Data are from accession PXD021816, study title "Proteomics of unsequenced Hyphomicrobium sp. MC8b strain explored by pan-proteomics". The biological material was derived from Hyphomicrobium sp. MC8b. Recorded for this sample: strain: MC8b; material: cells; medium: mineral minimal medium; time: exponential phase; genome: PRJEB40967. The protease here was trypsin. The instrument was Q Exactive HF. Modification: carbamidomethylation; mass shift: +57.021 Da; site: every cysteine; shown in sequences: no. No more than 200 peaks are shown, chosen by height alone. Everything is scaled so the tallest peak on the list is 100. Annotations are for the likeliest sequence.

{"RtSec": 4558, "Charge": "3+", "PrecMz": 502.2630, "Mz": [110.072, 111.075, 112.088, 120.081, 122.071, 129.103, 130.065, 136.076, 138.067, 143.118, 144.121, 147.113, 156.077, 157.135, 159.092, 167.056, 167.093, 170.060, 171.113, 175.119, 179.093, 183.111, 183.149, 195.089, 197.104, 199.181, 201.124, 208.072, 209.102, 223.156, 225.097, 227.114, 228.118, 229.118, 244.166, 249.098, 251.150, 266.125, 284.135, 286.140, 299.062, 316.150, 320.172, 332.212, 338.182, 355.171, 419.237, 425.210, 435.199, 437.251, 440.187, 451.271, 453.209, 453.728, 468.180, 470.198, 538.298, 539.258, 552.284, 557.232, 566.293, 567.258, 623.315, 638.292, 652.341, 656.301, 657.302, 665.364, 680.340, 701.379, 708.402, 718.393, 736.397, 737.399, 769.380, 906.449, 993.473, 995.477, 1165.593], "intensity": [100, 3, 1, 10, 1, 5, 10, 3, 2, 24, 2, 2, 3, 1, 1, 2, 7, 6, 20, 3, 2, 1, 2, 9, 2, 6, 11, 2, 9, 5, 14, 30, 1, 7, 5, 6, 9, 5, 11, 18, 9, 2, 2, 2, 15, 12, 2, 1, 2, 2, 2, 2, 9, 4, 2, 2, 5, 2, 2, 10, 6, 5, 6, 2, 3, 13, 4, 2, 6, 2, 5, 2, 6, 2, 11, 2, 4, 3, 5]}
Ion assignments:
110.072 immonium H
227.114 y2
143.118 a2
171.113 b2
286.140 internal-GID
338.182 internal-LSH
225.097 internal-SH
656.301 y7
355.171 y4
201.124 internal-LS
284.135 y3
769.380 y8
557.232 y6
195.089 internal-GH
453.209 internal-DLSH
251.150 internal-HL
209.102 y2-H2O
167.093 internal-GH-CO
229.118 internal-ID
736.397 b7
223.156 internal-HL-CO
266.125 y3-H2O
708.402 a7
453.728 y9^2
993.473 y10
657.302 y7 13C
111.075 immonium H 13C
470.198 y5
638.292 y7-H2O
906.449 y9
197.104 internal-SH-CO
437.251 internal-SHLV
718.393 b7-H2O
316.150 internal-DLS
737.399 b7 13C
144.121 a2 13C
320.172 internal-LSH-H2O
228.118 y2 13C
183.111 internal-LS-H2O
Suggested sequence: IGIDLSHLVSDAGHA (0.99)
Elemental formula: C65H105N19O22
Calculated monoisotopic mass: 1503.7682 Da
Error: -0.7 ppm
Intensity explained: 73%
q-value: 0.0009
Precursor neutral mass: 1503.767 Da
Residues whose order the peaks leave open: I1-G2, I3-L5, H14-A15